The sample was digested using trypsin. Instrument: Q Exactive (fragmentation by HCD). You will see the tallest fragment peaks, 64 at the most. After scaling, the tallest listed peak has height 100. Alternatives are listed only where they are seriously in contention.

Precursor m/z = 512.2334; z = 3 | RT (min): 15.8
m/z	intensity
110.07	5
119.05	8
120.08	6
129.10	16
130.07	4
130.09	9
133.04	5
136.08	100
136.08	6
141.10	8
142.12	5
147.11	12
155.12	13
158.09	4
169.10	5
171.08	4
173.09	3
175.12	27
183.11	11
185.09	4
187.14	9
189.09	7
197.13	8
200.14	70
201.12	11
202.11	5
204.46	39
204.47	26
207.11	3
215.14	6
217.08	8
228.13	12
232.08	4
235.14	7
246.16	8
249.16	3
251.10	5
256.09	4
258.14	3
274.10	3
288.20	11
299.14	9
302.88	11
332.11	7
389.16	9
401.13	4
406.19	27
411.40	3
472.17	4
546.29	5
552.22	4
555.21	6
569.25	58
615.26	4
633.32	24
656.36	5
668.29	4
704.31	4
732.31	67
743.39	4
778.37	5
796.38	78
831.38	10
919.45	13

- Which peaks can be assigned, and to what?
  175.12 y1 +R, 246.16 y2 +A, 406.19 y3 +C(cam), 569.25 y4 +Y, 732.31 y5 +Y, 831.38 y6 +V, 215.14 b2 +LT, 704.31 b7, 158.09 y1-NH3, 389.16 y3-NH3, 552.22 y4-NH3, 197.13 b2-H2O, 615.26 b6-H2O, 187.14 a2, 256.09 DSA-H2O internal, 258.14 SAV internal, 274.10 DSA internal, 332.11 SED internal, 133.04 imm(C(cam)), 136.08 imm(Y)

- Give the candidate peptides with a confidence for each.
  1. LTSEDSAVYYC(cam)AR (confidence 0.99)

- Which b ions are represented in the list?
  b2 and b7.

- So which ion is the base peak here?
  The peak at m/z 136.08 is the ion imm(Y), which here means the immonium ion of tyrosine.

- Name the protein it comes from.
  Ig heavy chain V region 1-72 (Ighv1-72, P06328), residues 105 to 117 (other genes whose proteins hold it: 128).

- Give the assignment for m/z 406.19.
  m/z 406.19 is assigned as y3, that is, the last 3 residues (CAR), charge 1+.